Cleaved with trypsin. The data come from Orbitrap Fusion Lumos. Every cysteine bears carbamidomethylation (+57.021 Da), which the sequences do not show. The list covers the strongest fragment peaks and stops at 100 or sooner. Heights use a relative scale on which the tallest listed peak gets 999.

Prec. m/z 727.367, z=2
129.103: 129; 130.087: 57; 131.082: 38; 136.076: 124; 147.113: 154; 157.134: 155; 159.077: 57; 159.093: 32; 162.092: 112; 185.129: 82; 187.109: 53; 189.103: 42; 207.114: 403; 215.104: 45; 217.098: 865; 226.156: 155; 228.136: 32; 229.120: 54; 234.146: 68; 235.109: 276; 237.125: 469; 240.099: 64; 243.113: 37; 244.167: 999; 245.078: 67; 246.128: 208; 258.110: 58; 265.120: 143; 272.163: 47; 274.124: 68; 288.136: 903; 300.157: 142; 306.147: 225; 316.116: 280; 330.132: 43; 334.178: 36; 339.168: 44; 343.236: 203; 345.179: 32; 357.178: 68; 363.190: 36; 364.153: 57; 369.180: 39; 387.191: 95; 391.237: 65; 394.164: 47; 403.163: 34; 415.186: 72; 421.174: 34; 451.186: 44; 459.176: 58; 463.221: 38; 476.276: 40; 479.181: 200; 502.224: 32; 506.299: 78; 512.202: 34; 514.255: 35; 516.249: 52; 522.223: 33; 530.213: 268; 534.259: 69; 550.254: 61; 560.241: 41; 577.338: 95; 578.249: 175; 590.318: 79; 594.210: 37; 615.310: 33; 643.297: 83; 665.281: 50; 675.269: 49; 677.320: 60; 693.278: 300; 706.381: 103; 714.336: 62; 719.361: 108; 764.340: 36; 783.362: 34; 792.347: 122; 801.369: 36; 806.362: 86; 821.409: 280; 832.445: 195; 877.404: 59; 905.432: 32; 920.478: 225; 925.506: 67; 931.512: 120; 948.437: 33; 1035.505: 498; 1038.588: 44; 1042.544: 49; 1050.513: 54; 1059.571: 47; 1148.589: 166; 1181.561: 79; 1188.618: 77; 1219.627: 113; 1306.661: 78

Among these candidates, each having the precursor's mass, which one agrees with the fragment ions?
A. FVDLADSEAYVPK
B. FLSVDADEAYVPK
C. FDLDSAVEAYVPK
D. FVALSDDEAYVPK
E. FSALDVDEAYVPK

Option: E; peptide: FSALDVDEAYVPK.

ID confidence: almost certain, 99%
Peak identities:
129.103	y1-H2O+
130.087	y1-NH3+
131.082	SA-CO internal
136.076	imm. Y
147.113	y1+
157.134	AL-CO internal
159.077	SA internal
185.129	AL internal
187.109	DV-CO internal
207.114	a2+
215.104	DV internal
217.098	b2-H2O+
226.156	y2-H2O+
229.120	LD internal
235.109	b2+
244.167	y2+
245.078	DE internal
272.163	SAL internal
288.136	b3-H2O+
300.157	ALD internal
306.147	b3+
316.116	DEA internal
330.132	DVD internal
334.178	AYV internal
343.236	y3+
345.179	y6-NH3++
364.153	EAY internal
387.191	SALD internal
415.186	VDEA internal
459.176	DVDE internal
463.221	EAYV internal
479.181	DEAY internal
506.299	y4+
516.249	b5-H2O+
534.259	b5+
577.338	y5+
706.381	y6+
821.409	y7+
877.404	b8+
920.478	y8+
948.437	b9+
1035.505	y9+
1148.589	y10+
1219.627	y11+
1306.661	y12+